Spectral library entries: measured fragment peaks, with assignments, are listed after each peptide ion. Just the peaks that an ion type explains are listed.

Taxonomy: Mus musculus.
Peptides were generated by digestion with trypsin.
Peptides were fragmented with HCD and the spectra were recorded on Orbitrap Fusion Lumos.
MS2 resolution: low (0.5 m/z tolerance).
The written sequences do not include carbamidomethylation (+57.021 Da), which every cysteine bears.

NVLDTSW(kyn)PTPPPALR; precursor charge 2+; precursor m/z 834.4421
<peaks>
175.1(6) = y1
186.1(22) = a2
214.2(26) = b2
288.1(2) = y2
299.2(4) = a3
309.1(3) = b3-H2O
327.3(12) = b3
442.2(7) = b4
456.2(4) = y4
543.2(8) = b5
553.3(7) = y5
554.3(3) = y5 isotope
612.2(3) = b6-H2O
630.2(6) = b6
633.3(6) = y6-NH3
650.4(35) = y6
651.3(9) = y6 isotope
751.4(5) = y7
752.4(2) = y7 isotope
820.3(4) = b7
821.3(2) = b7 isotope
830.4(6) = y8-H2O
848.5(100) = y8
849.5(40) = y8 isotope
1038.5(2) = y9
</peaks>
Probability correct: 90%